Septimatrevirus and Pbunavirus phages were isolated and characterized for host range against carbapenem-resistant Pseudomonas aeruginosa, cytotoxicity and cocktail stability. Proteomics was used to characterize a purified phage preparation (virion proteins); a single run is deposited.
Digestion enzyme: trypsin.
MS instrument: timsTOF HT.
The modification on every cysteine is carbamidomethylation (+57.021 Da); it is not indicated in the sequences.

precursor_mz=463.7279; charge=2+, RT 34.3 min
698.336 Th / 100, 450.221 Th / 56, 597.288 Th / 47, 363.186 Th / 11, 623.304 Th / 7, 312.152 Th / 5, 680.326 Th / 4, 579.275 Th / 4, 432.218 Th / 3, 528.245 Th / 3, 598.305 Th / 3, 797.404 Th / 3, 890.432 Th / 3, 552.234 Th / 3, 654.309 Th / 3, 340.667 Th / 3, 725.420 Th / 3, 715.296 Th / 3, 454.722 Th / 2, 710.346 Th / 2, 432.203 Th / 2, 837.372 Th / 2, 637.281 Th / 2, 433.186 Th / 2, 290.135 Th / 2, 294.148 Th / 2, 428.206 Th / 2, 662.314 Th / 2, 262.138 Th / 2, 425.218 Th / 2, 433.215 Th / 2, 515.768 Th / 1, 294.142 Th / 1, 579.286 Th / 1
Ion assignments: 262.138 is y2 +DK | 363.186 is y3 +T | 450.221 is y4 +S | 597.288 is y5 +F | 698.336 is y6 +T | 797.404 is y7 +V | 432.203 is y4-H2O | 433.186 is y4-NH3 | 579.275 is y5-H2O | 680.326 is y6-H2O | 340.667 is y6-H2O 2+ | 312.152 is b3-H2O | 454.722 is precursor-H2O 2+
Putative IDs: {"EVTFSTDK": "very strong, 99%"}
Mods: none
Molecular formula: C40H63N9O16
Monoisotopic mass: 925.4393 Da
Error: +2.1 ppm
Matched intensity: 82%
Cleavages seen: 6 of 7
Order not shown by the fragments: D7-K8